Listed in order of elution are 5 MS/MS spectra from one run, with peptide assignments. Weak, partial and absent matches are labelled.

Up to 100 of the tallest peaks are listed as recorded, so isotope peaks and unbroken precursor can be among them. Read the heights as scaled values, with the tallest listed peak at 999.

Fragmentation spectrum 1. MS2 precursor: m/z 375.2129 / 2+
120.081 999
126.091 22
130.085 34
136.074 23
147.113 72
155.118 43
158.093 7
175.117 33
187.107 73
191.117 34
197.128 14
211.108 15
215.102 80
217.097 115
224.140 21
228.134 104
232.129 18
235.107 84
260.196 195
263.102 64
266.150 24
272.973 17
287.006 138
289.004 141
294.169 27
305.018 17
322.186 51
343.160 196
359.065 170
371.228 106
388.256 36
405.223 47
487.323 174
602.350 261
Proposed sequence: FSSAPIK, probability 20% or FSSAPLK, probability 20%
I/L variants: identical fragment masses.
Ion assignments, assuming the first: 120.081 is imm. F | 130.085 is y1-17 | 147.113 is y1 | 217.097 is b2-18 | 235.107 is b2 | 260.196 is y2 | 343.160 is int SSAP | 602.350 is y6

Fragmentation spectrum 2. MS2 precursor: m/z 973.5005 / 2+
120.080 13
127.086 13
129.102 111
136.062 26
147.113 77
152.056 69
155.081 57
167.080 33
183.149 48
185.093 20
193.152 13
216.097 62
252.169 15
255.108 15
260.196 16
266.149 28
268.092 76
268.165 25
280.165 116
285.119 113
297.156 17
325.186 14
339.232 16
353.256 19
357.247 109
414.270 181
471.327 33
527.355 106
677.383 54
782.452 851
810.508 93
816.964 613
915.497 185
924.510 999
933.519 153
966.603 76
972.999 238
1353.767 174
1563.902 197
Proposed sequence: SQS(ph)PINC(cam)IRPSVLGPLK, probability 99%
Protein: PPP2R1A-PPP2R2A-interacting phosphatase regulator 1 (PABIR1, Q96E09)
Ion assignments: 127.086 is int GP-28 | 129.102 is y1-18 | 147.113 is y1 | 155.081 is int GP | 167.080 is int PS-18 | 185.093 is int PS | 216.097 is b2 | 260.196 is y2 | 268.165 is int LGP | 285.119 is b3-98 | 325.186 is int PIN | 357.247 is y3 | 414.270 is y4 | 527.355 is y5 | 677.383 is y12^2 | 782.452 is y14^2 | 810.508 is y8 | 816.964 is y15-98^2 | 924.510 is p-98^2 | 966.603 is y9 | 1353.767 is y12 | 1563.902 is y14

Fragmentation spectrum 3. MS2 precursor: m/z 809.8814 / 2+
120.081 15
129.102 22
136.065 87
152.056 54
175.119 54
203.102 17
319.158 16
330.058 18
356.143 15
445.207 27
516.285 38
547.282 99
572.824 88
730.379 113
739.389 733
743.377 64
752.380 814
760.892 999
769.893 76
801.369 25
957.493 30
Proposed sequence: unidentified

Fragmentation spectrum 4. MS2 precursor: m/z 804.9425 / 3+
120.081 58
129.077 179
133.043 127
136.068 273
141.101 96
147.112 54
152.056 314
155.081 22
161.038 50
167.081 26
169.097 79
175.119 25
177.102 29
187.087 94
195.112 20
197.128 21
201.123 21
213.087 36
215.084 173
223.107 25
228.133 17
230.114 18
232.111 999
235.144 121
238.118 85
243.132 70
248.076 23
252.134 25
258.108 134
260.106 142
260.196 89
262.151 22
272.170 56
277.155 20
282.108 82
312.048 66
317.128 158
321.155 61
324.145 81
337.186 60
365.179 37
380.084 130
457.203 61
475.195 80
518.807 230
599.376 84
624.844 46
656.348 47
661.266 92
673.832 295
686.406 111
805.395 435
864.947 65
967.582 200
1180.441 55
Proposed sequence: C(cam)VGAELEYDS(ph)EHS(ph)DWHGFD, probability 25% or C(cam)VGAELEY(ph)DSEHS(ph)DWHGFD, probability 20% or C(cam)VGAELEY(ph)DS(ph)EHSDWHGFD, probability 15%
The site of the modification is ambiguous.
Ion assignments, assuming the first: 120.081 is imm. F | 133.043 is a1 | 228.133 is int VGA | 232.111 is a2 | 258.108 is int GAE | 260.106 is b2 | 317.128 is b3 | 475.195 is y4 | 661.266 is y5

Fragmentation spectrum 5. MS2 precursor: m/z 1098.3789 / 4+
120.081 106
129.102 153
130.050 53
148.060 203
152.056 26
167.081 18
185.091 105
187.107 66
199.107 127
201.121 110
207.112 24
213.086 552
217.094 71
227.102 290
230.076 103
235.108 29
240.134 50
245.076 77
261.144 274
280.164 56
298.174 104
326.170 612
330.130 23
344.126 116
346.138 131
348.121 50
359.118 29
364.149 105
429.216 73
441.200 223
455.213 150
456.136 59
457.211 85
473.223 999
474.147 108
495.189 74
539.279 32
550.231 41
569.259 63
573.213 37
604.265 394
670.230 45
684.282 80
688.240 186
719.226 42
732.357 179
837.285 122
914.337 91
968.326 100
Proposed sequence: unassigned

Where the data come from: Organism(s): Homo sapiens. Sample conditions: material: cancer cell line. Proteins were proteolysed with trypsin. Measured on Q Exactive Plus.